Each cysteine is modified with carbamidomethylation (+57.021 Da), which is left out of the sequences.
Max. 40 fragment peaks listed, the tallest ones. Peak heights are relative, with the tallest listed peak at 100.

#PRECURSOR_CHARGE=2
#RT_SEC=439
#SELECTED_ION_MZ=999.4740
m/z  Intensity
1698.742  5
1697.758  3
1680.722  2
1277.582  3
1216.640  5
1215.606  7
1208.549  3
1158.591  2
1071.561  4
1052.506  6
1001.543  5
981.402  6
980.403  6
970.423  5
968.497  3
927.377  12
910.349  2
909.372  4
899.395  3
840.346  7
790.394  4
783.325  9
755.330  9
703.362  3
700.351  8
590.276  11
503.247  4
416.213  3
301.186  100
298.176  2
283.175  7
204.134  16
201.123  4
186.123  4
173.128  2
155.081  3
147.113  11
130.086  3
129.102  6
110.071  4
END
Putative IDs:
- ISEDSNHGSAPLSLSSDPGK	0.99
Modified residues: none | Formula: C82H132N24O34 | Monoisotopic mass: 1996.9338 Da | Mass error: -0.2 ppm | Backbone bonds with an ion: 12 of 19 | Precursor neutral mass: 1996.933 Da | Order not fixed by the main ion series: I1-S2, E3-H7, A10-L12
Peak assignments: 110.071: H immonium, 129.102: y1-H2O, 130.086: y1-NH3, 147.113: y1, 155.081: internal PG, 173.128: a2, 186.123: y2-H2O, 201.123: b2, 204.134: y2, 283.175: y3-H2O, 298.176: internal PLS, 301.186: y3, 416.213: y4, 503.247: y5, 590.276: y6, 703.362: y7, 755.330: a7, 783.325: b7, 790.394: y8, 840.346: b8, 909.372: b9-H2O, 910.349: b9-NH3, 927.377: b9, 980.403: b10-H2O, 981.402: b10-H2O 13C, 1071.561: y11, 1158.591: y12, 1208.549: b12, 1277.582: b13-H2O, 1680.722: b17-NH3, 1697.758: b17

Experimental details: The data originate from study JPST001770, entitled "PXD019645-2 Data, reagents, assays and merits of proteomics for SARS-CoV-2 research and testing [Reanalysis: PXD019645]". The proteins underwent trypsin digestion. Source instrument: Orbitrap Fusion Lumos.